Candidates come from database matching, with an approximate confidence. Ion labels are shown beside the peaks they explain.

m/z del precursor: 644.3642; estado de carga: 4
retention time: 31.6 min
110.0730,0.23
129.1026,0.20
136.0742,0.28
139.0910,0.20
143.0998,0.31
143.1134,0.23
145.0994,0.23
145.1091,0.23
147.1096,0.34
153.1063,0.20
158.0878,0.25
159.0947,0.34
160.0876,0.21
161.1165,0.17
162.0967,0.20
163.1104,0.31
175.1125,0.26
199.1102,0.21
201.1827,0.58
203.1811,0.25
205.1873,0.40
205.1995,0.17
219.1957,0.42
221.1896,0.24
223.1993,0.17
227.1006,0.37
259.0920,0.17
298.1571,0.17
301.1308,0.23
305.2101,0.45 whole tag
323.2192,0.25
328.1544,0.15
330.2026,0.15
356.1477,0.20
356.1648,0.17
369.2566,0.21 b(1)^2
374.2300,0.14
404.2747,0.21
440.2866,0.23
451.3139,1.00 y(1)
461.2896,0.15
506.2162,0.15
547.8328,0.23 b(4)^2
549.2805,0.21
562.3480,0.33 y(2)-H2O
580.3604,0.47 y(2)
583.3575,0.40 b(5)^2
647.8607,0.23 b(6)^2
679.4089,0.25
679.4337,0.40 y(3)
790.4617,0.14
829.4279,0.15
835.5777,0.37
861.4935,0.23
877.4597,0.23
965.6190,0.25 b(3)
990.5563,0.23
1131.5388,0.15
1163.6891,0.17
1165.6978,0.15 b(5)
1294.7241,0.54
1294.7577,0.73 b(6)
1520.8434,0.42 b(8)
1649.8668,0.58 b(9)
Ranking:
1) [iTRAQ8plex]-K[iTRAQ8plex]VEEAEPEEFVVEK[iTRAQ8plex] | firm, 99%
Formula: C95[13C]21H188N25[15N]3O36; Monoisotopic mass: 2573.4357 Da; Precursor mass error: -3.1 ppm; Share of listed intensity explained: 33%; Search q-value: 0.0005; From protein: Chromobox 3 (CBX3, A0ABI7XN01); Protein's organism: Felis catus; Measured neutral mass: 2573.428 Da; Residues the ladder does not order: V2-E3, P7-E8, F10-V11

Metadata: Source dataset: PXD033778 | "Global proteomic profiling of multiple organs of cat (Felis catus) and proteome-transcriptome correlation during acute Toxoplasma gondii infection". The biological source of the sample is Felis catus. The sample: time: 7 days post-infection. Digestion protease: trypsin. Instrument used: TripleTOF 5600.